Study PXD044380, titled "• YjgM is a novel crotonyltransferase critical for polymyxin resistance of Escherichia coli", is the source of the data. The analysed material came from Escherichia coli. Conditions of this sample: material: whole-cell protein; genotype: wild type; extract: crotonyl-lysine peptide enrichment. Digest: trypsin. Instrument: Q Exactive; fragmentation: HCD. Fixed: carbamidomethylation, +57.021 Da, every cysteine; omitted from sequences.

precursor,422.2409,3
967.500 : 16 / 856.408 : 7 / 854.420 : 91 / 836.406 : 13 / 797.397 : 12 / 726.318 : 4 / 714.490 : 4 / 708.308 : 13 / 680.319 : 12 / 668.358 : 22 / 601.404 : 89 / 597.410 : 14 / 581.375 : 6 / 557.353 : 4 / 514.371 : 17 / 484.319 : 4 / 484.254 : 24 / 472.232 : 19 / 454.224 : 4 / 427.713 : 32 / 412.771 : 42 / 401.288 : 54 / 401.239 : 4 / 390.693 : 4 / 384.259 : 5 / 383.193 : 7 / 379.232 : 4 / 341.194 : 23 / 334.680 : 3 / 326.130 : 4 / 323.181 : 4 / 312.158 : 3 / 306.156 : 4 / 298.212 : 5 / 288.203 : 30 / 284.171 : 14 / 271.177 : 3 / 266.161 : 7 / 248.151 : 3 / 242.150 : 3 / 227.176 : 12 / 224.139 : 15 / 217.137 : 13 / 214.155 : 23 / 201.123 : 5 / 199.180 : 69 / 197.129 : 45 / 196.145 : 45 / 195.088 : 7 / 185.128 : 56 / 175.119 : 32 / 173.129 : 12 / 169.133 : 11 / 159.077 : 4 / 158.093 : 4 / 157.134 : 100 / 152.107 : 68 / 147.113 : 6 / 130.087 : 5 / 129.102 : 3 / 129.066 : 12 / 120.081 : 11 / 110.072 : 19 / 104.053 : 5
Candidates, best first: {"LALIGEK[Crotonyl]MGHK": "99%"}
PTMs: crotonylation on K7 | Chemical formula: C57H97N15O15S | Precursor error: -0.0 ppm | Matched intensity: 41% | Cleavages seen: 9 of 10 | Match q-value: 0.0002 | Protein match: Biosynthetic arginine decarboxylase (speA, Q8XCX9) | Species: Escherichia coli | Precursor neutral mass: 1263.701 Da | Stretches of unproven order: L1-A2
Peak annotations:
967.500 : 16 y8 / 856.408 : 7 ? / 854.420 : 91 y7 / 836.406 : 13 y7-H2O / 797.397 : 12 y6 / 726.318 : 4 ? / 714.490 : 4 ? / 708.308 : 13 ? / 680.319 : 12 ? / 668.358 : 22 y5 / 601.404 : 89 ? / 597.410 : 14 ? / 581.375 : 6 ? / 557.353 : 4 ? / 514.371 : 17 ? / 484.319 : 4 ? / 484.254 : 24 y8 2+ / 472.232 : 19 y4 / 454.224 : 4 y4-H2O / 427.713 : 32 y7 2+ / 412.771 : 42 ? / 401.288 : 54 ? / 401.239 : 4 ? / 390.693 : 4 y6-NH3 2+ / 384.259 : 5 ? / 383.193 : 7 internal GEK[Crotonyl] / 379.232 : 4 ? / 341.194 : 23 y3 / 334.680 : 3 y5 2+ / 326.130 : 4 internal MGH / 323.181 : 4 y3-H2O / 312.158 : 3 ? / 306.156 : 4 ? / 298.212 : 5 b3 / 288.203 : 30 ? / 284.171 : 14 y2 / 271.177 : 3 ? / 266.161 : 7 y2-H2O / 248.151 : 3 ? / 242.150 : 3 ? / 227.176 : 12 ? / 224.139 : 15 ? / 217.137 : 13 ? / 214.155 : 23 ? / 201.123 : 5 ? / 199.180 : 69 ? / 197.129 : 45 ? / 196.145 : 45 ? / 195.088 : 7 ? / 185.128 : 56 b2 / 175.119 : 32 ? / 173.129 : 12 ? / 169.133 : 11 ? / 159.077 : 4 ? / 158.093 : 4 ? / 157.134 : 100 a2 / 152.107 : 68 ? / 147.113 : 6 y1 / 130.087 : 5 y1-NH3 / 129.102 : 3 y1-H2O / 129.066 : 12 ? / 120.081 : 11 ? / 110.072 : 19 imm H / 104.053 : 5 imm M